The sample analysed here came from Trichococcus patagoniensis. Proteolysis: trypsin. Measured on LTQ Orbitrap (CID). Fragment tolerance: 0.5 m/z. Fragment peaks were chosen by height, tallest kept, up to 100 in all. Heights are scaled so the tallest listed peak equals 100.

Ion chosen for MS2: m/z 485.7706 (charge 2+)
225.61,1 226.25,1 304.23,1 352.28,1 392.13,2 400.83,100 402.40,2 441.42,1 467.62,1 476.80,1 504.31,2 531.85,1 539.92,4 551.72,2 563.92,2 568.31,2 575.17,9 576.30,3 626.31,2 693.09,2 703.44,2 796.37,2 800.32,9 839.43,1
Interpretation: GIPKAEAER
Est. probability: 99%
Runners-up: none in contention
Modifications: none
Formula: C41H71N13O14
Calculated monoisotopic mass: 969.5243 Da
Explained intensity: 81%
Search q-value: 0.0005
Source protein: Fe-S cluster assembly protein SufD (C8U37_1127, A0A2T5IIV9)
Protein positions: 388-396
Residues whose order the peaks leave open: G1-I2, P3-K4, E6-R9
Fragment annotation: y7++ (400.83), y4 (504.31), a6 (568.31), y5 (575.17), y5 isotope (576.30), y7 (800.32)